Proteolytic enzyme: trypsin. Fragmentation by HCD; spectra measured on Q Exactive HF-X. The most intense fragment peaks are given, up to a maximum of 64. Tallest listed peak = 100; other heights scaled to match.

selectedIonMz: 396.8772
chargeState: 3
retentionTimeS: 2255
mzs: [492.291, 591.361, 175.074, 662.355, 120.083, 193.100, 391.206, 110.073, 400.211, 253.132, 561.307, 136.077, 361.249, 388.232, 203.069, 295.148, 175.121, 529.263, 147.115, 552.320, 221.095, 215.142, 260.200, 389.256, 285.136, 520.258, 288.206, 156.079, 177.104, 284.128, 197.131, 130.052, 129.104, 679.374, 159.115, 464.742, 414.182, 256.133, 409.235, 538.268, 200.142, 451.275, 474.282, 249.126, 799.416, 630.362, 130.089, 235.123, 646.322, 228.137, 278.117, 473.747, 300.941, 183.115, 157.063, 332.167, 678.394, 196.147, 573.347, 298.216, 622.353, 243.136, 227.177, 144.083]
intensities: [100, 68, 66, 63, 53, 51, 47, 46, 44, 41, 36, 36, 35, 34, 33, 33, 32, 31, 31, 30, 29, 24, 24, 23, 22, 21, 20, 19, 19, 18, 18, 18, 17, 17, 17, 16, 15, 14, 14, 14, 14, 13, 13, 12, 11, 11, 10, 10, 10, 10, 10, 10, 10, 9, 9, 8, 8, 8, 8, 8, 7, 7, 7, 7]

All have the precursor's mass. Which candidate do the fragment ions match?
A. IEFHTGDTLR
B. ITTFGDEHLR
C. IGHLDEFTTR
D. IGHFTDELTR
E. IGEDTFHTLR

IEFHTGDTLR, listed as A. For the b and y ions, the match counts are 10 for A, 4 for B, 2 for C, 3 for D and 4 for E.

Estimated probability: 99%
Fragment matches:
110.073 imm H
120.083 imm F
175.121 y1
215.142 a2
243.136 b2
288.206 y2
389.256 y3
391.206 y7-H2O++
400.211 y7++
414.182 int(EFH)
464.742 y8-H2O++
473.747 y8++
529.263 y9-H2O++
538.268 y9++
561.307 y5
662.355 y6
799.416 y7
Further peaks fit a co-eluting peptide: DSVMTLK, charge 2, m/z 397.22; its peaks: y1 147.115, b2 203.069, y2 260.200, y3 361.249, y4 492.291, y5 591.361, y6 678.394